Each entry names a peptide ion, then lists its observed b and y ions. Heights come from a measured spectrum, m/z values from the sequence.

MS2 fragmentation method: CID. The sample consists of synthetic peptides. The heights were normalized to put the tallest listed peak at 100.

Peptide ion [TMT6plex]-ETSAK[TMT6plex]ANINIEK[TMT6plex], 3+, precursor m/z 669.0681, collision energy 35
359.213; 10 = b1 / 376.276; 25 = y1 / 460.260; 6 = b2 / 488.297; 23 = b5++
505.318; 29 = y2 / 523.816; 21 = b6++ / 547.292; 4 = b3 / 580.837; 100 = b7++
618.330; 27 = b4 / 637.379; 56 = b8++ / 694.401; 81 = b9++ / 729.956; 8 = y9++
732.445; 44 = y4 / 750.943; 35 = b10++ / 773.472; 19 = y10++ / 815.464; 54 = b11++
823.996; 48 = y11++ / 845.529; 17 = y5 / 959.572; 10 = y6 / 1030.609; 10 = y7
1160.668; 2 = b7

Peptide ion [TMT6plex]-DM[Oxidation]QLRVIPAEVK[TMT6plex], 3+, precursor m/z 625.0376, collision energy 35
551.318; 1 = b7++ / 604.387; 100 = y3 / 733.375; 1 = b4 / 764.958; 2 = y11++
772.477; 2 = y5

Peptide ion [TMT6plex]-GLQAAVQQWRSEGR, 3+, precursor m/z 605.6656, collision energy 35
232.140; 23 = y2 / 287.192; 3 = b1 / 395.701; 1 = y6++ / 400.276; 4 = b2
448.215; 8 = y4 / 523.760; 2 = y8++ / 528.334; 10 = b3 / 573.294; 3 = y9++
599.371; 15 = b4 / 644.331; 11 = y11++ / 670.409; 27 = b5 / 684.391; 10 = b10++
708.361; 5 = y12++ / 727.907; 6 = b11++ / 764.903; 6 = y13++ / 769.477; 12 = b6
792.428; 100 = b12++ / 820.939; 18 = b13++ / 897.536; 4 = b7 / 1025.594; 3 = b8

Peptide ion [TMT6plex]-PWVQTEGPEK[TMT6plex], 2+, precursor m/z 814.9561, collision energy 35
376.276; 28 = y1 / 505.318; 3 = y2 / 513.302; 42 = b2 / 602.371; 22 = y3
612.371; 47 = b3 / 659.393; 100 = y4 / 740.429; 44 = b4 / 788.435; 20 = y5
841.477; 18 = b5 / 889.483; 43 = y6 / 970.520; 61 = b6 / 1017.541; 34 = y7
1027.541; 22 = b7 / 1116.610; 28 = y8 / 1253.636; 19 = b9 / 1302.689; 7 = y9

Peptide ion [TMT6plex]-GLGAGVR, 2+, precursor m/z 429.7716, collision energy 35
175.119; 46 = y1 / 230.137; 21 = y5++ / 274.187; 2 = y2 / 287.192; 9 = b1
331.209; 4 = y3 / 400.276; 16 = b2 / 402.246; 11 = y4 / 457.297; 16 = b3
459.267; 15 = y5 / 528.334; 29 = b4 / 572.352; 8 = y6 / 585.356; 100 = b5
684.424; 67 = b6

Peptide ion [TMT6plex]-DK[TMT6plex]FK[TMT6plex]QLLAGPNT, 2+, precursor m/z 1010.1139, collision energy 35
331.161; 1 = y3 / 345.197; 3 = b1 / 388.183; 1 = y4 / 459.220; 1 = y5
572.304; 2 = y6 / 702.455; 5 = b2 / 724.466; 24 = b6++ / 781.008; 85 = b7++
816.526; 100 = b8++ / 838.019; 17 = y11++ / 845.037; 52 = b9++ / 849.523; 2 = b3
893.563; 6 = b10++ / 950.585; 49 = b11++ / 1170.704; 2 = y9 / 1206.781; 4 = b4
1317.773; 2 = y10 / 1334.840; 4 = b5 / 1447.924; 5 = b6 / 1561.008; 5 = b7
1632.045; 3 = b8 / 1675.031; 3 = y11 / 1689.067; 3 = b9

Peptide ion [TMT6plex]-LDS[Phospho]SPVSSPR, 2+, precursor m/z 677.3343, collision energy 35
272.172; 13 = y2 / 273.156; 2 = y5++ / 343.254; 11 = b1 / 359.204; 11 = y3
446.236; 13 = y4 / 458.281; 83 = b2 / 506.211; 2 = y9++ / 545.304; 8 = y5
625.280; 10 = b3 / 642.357; 43 = y6 / 712.312; 7 = b4 / 729.389; 100 = y7
809.364; 3 = b5 / 896.387; 40 = y8 / 908.433; 14 = b6 / 995.465; 2 = b7
1011.414; 6 = y9 / 1082.497; 2 = b8 / 1179.550; 11 = b9

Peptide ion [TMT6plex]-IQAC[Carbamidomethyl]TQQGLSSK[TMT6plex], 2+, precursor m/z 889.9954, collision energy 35
343.254; 50 = b1 / 376.276; 38 = y1 / 463.308; 41 = y2 / 471.313; 69 = b2
539.309; 3 = y8++ / 542.350; 39 = b3 / 550.340; 84 = y3 / 619.324; 2 = y9++
654.843; 2 = y10++ / 663.424; 20 = y4 / 702.381; 41 = b4 / 718.872; 5 = y11++
720.445; 100 = y5 / 803.428; 33 = b5 / 848.504; 55 = y6 / 931.487; 38 = b6
976.562; 30 = y7 / 1059.545; 67 = b7 / 1077.610; 44 = y8 / 1116.567; 28 = b8
1229.651; 48 = b9 / 1237.641; 62 = y9 / 1308.678; 83 = y10 / 1316.683; 27 = b10
1403.715; 16 = b11 / 1436.736; 83 = y11

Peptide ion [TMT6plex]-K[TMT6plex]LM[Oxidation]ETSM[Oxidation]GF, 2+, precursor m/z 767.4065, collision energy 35
370.143; 9 = y3 / 457.175; 30 = y4 / 488.799; 36 = b4++ / 539.323; 44 = b5++
558.223; 13 = y5 / 582.839; 70 = b6++ / 587.428; 39 = b1 / 656.356; 100 = b7++
684.867; 89 = b8++ / 687.265; 4 = y6 / 700.512; 36 = b2 / 834.301; 4 = y7
847.548; 14 = b3 / 947.385; 11 = y8 / 976.590; 16 = b4 / 1077.638; 14 = b5
1164.670; 14 = b6 / 1311.705; 4 = b7

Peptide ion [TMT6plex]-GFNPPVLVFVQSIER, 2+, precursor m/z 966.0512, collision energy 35
287.192; 4 = b1 / 434.260; 17 = b2 / 489.274; 2 = y8++ / 504.278; 5 = y4
548.303; 64 = b3 / 632.336; 5 = y5 / 643.877; 2 = y11++ / 645.356; 9 = b4
692.403; 11 = y12++ / 731.405; 6 = y6 / 742.409; 1 = b5 / 749.425; 2 = y13++
841.477; 15 = b6 / 878.473; 19 = y7 / 954.561; 9 = b7 / 977.541; 9 = y8
1053.629; 20 = b8 / 1090.625; 13 = y9 / 1189.694; 3 = y10 / 1200.698; 9 = b9
1286.747; 24 = y11 / 1299.766; 8 = b10 / 1383.799; 100 = y12 / 1427.825; 4 = b11
1497.842; 22 = y13 / 1514.857; 2 = b12 / 1644.911; 6 = y14 / 1756.984; 12 = b14

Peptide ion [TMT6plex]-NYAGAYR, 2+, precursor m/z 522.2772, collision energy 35
175.119; 21 = y1 / 233.624; 1 = y4++ / 338.182; 3 = y2 / 344.213; 19 = b1
409.219; 2 = y3 / 466.241; 9 = y4 / 507.276; 19 = b2 / 537.278; 17 = y5
578.314; 21 = b3 / 635.335; 39 = b4 / 700.341; 24 = y6 / 706.372; 100 = b5
869.435; 40 = b6

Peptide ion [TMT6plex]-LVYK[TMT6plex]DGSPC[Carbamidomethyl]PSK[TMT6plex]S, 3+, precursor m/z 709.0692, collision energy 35
343.254; 8 = b1 / 442.323; 6 = b2 / 452.742; 4 = y6++ / 463.308; 3 = y2
481.826; 5 = b4++ / 539.339; 100 = b5++ / 550.340; 3 = y3 / 567.850; 9 = b6++
605.386; 3 = b3 / 611.366; 41 = b7++ / 647.393; 32 = y4 / 659.892; 2 = b8++
739.908; 14 = b9++ / 760.911; 5 = y10++ / 807.423; 4 = y5 / 831.950; 1 = b11++
842.442; 16 = y11++ / 891.977; 22 = y12++ / 904.476; 27 = y6 / 962.644; 1 = b4
991.508; 3 = y7 / 1048.529; 29 = y8 / 1077.671; 4 = b5 / 1134.692; 1 = b6
1163.556; 2 = y9 / 1221.724; 6 = b7

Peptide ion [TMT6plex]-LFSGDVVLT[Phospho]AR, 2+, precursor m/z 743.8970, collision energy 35
246.156; 44 = y2 / 343.254; 28 = b1 / 427.170; 8 = y3 / 490.323; 21 = b2
499.239; 16 = y9++ / 540.254; 19 = y4 / 572.774; 10 = y10++ / 577.355; 15 = b3
634.376; 6 = b4 / 639.323; 16 = y5 / 738.391; 2 = y6 / 749.403; 66 = b5
848.472; 18 = b6 / 853.418; 4 = y7 / 910.439; 7 = y8 / 947.540; 35 = b7
997.471; 10 = y9 / 1060.624; 34 = b8 / 1144.540; 100 = y10 / 1312.675; 9 = b10